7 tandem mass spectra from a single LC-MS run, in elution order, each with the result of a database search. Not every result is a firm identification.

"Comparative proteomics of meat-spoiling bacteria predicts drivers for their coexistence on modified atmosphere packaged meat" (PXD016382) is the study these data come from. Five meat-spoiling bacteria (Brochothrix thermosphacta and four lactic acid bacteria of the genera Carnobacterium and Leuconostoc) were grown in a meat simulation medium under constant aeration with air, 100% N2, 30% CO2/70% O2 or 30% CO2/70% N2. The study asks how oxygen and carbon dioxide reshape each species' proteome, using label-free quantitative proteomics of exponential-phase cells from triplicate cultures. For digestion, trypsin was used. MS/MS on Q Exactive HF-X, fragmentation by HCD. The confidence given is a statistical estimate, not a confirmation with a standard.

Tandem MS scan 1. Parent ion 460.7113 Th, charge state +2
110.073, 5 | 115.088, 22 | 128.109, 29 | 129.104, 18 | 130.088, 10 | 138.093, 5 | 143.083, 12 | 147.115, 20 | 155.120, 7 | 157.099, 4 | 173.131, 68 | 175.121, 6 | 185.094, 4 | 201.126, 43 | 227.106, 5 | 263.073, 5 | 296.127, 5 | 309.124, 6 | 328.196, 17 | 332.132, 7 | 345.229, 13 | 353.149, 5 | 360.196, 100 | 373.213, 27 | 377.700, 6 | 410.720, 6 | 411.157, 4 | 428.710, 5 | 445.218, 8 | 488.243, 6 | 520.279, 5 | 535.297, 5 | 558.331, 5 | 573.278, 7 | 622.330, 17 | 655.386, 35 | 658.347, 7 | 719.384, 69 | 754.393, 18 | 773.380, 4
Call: M(+15.99)DGIDPEK, probability 90%
Formula: C37H61N9O16S | Calculated monoisotopic mass: 919.3957 Da | Intensity explained: 16% | Bond coverage: 5 of 7 | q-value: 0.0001 | Measured neutral mass: 919.408 Da
Interpreted peaks: 129.10 y1-H2O | 130.09 y1-NH3 | 147.12 y1 | 263.07 b2 | 373.21 y3 | 428.71 parent-CH4SO++ | 488.24 y4 | 658.35 y6 | 773.38 y7

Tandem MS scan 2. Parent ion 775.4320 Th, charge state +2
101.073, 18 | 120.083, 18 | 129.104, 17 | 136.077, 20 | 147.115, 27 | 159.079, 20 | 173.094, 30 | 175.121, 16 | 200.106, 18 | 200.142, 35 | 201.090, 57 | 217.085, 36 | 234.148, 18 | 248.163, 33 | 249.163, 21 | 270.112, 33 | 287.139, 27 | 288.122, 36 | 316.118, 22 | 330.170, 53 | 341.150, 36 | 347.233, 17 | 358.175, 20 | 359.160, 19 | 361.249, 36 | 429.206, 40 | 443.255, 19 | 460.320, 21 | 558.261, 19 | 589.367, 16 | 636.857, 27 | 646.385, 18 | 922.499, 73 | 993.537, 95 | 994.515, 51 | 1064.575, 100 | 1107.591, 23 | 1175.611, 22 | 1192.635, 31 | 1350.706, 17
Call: SELLLSQTQFANAK, probability 90%
Formula: C68H112N18O23 | Calculated monoisotopic mass: 1548.8148 Da | Intensity explained: 24% | Bond coverage: 5 of 13 | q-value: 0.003 | Measured neutral mass: 1548.849 Da
Interpreted peaks: 101.07 imm(Q) | 120.08 imm(F) | 129.10 y1-H2O | 147.12 y1 | 200.14 y2-H2O | 217.09 b2 | 330.17 b3 | 443.26 b4 | 994.52 y9 | 1107.59 y10
Probably mixed in: AESAQAAFEDAVITK/2 at m/z 775.90, with 201.09 b2 | 248.16 y2 | 288.12 b3 | 359.16 b4 | 361.25 y3 | 460.32 y4 | 558.26 b6 | 646.39 y6 | 922.50 y8 | 993.54 y9 | 1064.58 y10 | 1192.64 y11 | 1350.71 y13

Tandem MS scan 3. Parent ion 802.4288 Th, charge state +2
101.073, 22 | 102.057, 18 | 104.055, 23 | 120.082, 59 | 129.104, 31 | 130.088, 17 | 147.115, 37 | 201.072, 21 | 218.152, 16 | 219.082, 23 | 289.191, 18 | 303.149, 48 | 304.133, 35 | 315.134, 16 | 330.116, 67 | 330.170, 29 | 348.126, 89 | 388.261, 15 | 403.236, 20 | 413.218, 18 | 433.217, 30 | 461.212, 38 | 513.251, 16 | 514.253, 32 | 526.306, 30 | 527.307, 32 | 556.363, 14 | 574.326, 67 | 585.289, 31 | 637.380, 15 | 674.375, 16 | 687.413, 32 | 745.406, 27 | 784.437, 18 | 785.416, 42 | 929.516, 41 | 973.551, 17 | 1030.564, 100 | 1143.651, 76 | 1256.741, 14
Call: MSEILTNQIGEQLK, probability 99%
Formula: C68H118N18O24S | Calculated monoisotopic mass: 1602.8287 Da | Intensity explained: 63% | Bond coverage: 9 of 13 | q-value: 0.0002 | Measured neutral mass: 1602.843 Da
Interpreted peaks: 101.07 imm(Q) | 102.06 imm(E) | 104.06 imm(M) | 129.10 y1-H2O | 130.09 y1-NH3 | 147.12 y1 | 201.07 b2-H2O | 219.08 b2 | 315.13 int. GEQ | 330.12 b3-H2O | 330.17 int. SEI | 348.13 b3 | 388.26 y3 | 413.22 int. NQIG | 433.22 a4 | 461.21 b4 | 574.33 y5 | 687.41 y6 | 929.52 y8 | 1030.56 y9 | 1143.65 y10 | 1256.74 y11

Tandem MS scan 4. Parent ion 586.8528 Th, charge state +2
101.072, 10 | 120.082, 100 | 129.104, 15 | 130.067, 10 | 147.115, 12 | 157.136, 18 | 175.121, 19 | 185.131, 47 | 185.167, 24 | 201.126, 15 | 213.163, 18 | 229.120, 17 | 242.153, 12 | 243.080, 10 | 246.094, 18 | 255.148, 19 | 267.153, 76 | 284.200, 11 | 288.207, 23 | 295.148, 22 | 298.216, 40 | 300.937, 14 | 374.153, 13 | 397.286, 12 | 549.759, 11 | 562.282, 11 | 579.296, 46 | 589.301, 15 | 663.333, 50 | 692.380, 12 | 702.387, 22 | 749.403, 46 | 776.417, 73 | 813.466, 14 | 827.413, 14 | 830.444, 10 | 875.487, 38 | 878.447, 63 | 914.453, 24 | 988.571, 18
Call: LALVLTQMQR, probability 99%
Formula: C51H93N15O14S | Calculated monoisotopic mass: 1171.6747 Da | Intensity explained: 33% | Bond coverage: 6 of 9 | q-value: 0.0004 | Measured neutral mass: 1171.691 Da
Interpreted peaks: 101.07 imm(Q) | 157.14 a2 | 175.12 y1 | 185.13 b2 | 284.20 int. ALV | 298.22 b3 | 397.29 b4 | 562.28 y4 | 663.33 y5 | 776.42 y6 | 875.49 y7 | 988.57 y8
Probably mixed in: FFEGLGYSPR/2 at m/z 586.80, with 295.15 b2 | 579.30 y5 | 692.38 y6 | 749.40 y7 | 878.45 y8

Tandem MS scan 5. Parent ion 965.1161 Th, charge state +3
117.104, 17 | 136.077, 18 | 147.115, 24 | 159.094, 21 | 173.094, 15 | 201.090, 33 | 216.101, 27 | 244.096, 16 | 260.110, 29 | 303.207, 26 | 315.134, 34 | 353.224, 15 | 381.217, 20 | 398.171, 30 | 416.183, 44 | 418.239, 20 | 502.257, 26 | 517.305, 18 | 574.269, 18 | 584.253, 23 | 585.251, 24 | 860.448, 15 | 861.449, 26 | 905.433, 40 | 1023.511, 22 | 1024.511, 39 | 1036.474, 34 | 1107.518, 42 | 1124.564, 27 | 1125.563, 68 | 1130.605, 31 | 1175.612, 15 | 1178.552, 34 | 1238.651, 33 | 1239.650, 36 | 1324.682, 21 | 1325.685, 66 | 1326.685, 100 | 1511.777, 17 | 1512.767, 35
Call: LNHIADQVESYADQMAAMSDDELQAK, probability 60%
Measured neutral mass: 2892.326 Da
Interpreted peaks: 136.08 imm(Y) | 147.12 y1 | 502.26 b9-NH3++ | 905.43 y8 | 1036.47 y9 | 1107.52 y10 | 1178.55 y11

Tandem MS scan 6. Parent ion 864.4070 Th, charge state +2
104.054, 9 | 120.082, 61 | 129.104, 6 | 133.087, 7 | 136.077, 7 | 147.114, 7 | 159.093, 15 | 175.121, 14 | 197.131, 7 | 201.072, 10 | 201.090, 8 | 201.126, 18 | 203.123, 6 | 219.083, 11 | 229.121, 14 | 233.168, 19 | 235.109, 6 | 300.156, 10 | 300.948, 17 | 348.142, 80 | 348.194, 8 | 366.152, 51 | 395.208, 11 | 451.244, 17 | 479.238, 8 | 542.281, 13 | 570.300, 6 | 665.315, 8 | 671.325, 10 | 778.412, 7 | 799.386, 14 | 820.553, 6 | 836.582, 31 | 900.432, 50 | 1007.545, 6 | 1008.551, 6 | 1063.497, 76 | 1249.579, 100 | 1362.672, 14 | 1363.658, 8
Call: MSFIWYTQEFGYR, probability 99%
Formula: C83H110N18O21S | Calculated monoisotopic mass: 1726.7814 Da | Intensity explained: 76% | Bond coverage: 10 of 12 | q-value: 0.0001 | Measured neutral mass: 1726.799 Da
Interpreted peaks: 104.05 imm(M) | 120.08 imm(F) | 136.08 imm(Y) | 159.09 imm(W) | 175.12 y1 | 201.07 b2-H2O | 219.08 b2 | 235.11 int. SF | 348.14 b3-H2O | 348.19 int. SFI | 366.15 b3 | 395.21 y3 | 451.24 a4 | 479.24 b4 | 542.28 y4 | 665.32 b5 | 671.33 y5 | 799.39 y6 | 900.43 y7 | 1063.50 y8 | 1249.58 y9 | 1362.67 y10

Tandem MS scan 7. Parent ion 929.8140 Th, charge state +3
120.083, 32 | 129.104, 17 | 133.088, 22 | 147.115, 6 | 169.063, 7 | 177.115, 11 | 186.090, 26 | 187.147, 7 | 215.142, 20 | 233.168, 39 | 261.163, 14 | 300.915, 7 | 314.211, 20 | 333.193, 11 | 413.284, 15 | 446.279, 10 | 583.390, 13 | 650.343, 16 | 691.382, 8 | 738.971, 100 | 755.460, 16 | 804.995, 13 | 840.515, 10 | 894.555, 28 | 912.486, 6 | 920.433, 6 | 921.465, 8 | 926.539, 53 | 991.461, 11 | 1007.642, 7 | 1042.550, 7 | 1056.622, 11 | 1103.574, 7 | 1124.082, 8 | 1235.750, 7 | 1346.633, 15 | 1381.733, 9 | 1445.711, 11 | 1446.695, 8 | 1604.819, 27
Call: GQLNQYELLESMPHAINPMLM(+15.99)TLK, probability 50%; alternatively GQLNQYELLESMPHAINPM(+15.99)LMTLK, probability 35%
Same sequence; the site is what is uncertain.
Measured neutral mass: 2786.420 Da
Interpreted peaks, assuming the first: 129.10 y1-H2O | 147.12 y1 | 169.06 b2-NH3 | 186.09 b2 | 691.38 y12++ | 912.49 y16-H2O++ | 1042.55 y18++ | 1124.08 y19++